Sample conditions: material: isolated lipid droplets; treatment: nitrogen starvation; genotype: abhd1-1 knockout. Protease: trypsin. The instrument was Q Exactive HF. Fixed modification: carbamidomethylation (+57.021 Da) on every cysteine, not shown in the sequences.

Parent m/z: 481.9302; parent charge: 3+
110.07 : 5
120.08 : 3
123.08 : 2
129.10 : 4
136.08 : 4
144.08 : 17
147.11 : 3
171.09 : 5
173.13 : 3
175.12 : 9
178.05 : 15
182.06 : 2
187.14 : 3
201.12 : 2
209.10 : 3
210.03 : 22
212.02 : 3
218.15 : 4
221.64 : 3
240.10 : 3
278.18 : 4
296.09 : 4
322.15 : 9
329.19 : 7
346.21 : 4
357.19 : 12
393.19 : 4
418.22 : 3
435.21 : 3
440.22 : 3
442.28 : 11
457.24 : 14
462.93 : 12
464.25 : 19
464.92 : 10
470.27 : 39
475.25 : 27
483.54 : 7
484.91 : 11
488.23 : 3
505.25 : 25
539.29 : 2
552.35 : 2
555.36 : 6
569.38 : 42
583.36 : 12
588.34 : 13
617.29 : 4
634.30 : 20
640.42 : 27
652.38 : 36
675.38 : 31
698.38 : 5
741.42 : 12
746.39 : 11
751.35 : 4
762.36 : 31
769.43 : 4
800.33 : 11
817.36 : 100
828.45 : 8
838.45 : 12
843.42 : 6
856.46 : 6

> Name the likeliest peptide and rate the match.
ARELLS[Formyl]ASLEQAK, 85%; alternatively ARELLSAS[Formyl]LEQAK, 5%
Positional isomers that this scan does not fully resolve.

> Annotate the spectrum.
y1 +K = 147.11, y2 +A = 218.15, y3 +Q = 346.21, y4 +E = 475.25, y5 +L = 588.34, y6 +S = 675.38, b3 +ARE = 357.19, b4 +L = 470.27, b5 +L = 583.36, b6 +S[Formyl] = 698.38, b7 +A = 769.43, b8 +S = 856.46, y1-H2O = 129.10, y2-NH3 = 201.12, y3-NH3 = 329.19, y4-H2O = 457.24, y8-H2O = 843.42, b8-H2O = 838.45, a4 = 442.28, a5 = 555.36